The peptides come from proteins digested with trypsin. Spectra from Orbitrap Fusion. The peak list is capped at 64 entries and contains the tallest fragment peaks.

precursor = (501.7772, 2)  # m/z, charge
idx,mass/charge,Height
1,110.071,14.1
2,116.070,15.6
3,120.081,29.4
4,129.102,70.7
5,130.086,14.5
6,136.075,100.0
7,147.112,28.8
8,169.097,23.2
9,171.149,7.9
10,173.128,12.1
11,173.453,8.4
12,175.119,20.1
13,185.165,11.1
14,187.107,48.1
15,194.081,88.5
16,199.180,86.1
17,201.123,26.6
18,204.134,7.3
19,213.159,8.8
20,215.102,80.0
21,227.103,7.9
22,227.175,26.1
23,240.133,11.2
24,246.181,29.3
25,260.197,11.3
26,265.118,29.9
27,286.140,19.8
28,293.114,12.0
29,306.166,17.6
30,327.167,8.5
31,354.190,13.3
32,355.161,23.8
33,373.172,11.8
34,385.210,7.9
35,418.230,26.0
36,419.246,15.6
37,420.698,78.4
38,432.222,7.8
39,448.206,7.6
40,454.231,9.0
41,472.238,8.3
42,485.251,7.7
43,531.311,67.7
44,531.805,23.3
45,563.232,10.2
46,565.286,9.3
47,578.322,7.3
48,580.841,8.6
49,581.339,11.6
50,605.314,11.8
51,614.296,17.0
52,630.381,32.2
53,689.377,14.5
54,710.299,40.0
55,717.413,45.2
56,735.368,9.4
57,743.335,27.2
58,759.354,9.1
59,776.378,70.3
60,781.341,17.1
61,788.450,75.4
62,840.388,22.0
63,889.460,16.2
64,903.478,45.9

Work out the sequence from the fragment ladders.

The precursor at m/z 501.7772, charge 2+, has a neutral mass of 1001.540 Da.

Series: y; read from: C-terminus; start: water plus a proton (19.018):
y1 147.112: +128.094 = K
y2 246.181: +99.069 = V
y4 418.230: +172.049 = a gap consistent with D + G
y5 531.311: +113.081 = L/I
y6 630.381: +99.070 = V
y7 717.413: +87.032 = S
y8 788.450: +71.037 = A
y9 903.478: +115.028 = D
MH+ exceeds the last y ion by 99.07, corresponding to V

b ions read from the N-terminal end; the starting point is a proton (1.007):
b2 215.102: +214.095 = a gap consistent with D + V
b3 286.140: +71.038 = A
b4 373.172: +87.032 = S
b5 472.238: +99.066 = V

That gives VDASVL[172.049]VK; these steps do not settle the rest. I and L are not distinguished.

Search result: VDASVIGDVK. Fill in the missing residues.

The gap of 172.049 is GD, calculated 172.048.
Its calculated mass is 1001.539 Da, and the precursor gives 1001.540.

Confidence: secure, 99%
Explained peaks: b2 at 215.102, y8 at 788.450, y1-H2O at 129.102, y5 at 531.311, a2 at 187.107, y9 at 903.478, y7 at 717.413, y6 at 630.381, y2 at 246.181, y1 at 147.112, y4 at 418.230, b4-H2O at 355.161, b3 at 286.140, y1-NH3 at 130.086, b4 at 373.172, b5-H2O at 454.231, b5 at 472.238, internal-VIGD at 385.210